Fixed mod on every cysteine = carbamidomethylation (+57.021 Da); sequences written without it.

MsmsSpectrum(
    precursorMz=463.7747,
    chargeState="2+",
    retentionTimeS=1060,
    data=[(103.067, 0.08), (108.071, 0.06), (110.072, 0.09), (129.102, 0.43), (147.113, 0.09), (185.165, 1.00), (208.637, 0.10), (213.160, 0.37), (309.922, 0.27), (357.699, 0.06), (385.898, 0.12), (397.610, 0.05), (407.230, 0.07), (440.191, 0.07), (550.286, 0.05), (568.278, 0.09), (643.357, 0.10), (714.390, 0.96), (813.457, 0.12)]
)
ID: IVASSHGKK - high
Mods: none; Mass error: +0.4 ppm; Cleavages seen: 4 of 8; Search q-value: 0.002; Source protein: SWI/SNF-related matrix-associated actin-dependent regulator of chromatin subfamily B member 1 (SMARCB1, Q12824); Taxon: Homo sapiens; Observed mass: 925.535 Da; Order not shown by the fragments: S4-K8
Peak labels: 110.072 -> immonium H, 129.102 -> y1-H2O+, 147.113 -> y1+, 185.165 -> a2+, 213.160 -> b2+, 357.699 -> y7++, 407.230 -> y8++, 643.357 -> y6+, 714.390 -> y7+, 813.457 -> y8+

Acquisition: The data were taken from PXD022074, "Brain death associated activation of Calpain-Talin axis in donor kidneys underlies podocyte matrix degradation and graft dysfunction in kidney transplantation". The sample under study is from Homo sapiens. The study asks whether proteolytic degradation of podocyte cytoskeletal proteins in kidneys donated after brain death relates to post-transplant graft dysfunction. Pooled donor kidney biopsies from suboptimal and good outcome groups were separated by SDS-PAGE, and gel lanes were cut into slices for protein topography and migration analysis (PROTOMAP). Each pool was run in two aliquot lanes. Recorded for this sample: run type: fraction series; material: kidney cortex biopsy, pooled; fraction: gel slice 15. Digested with trypsin. These spectra were measured on Q Exactive HF.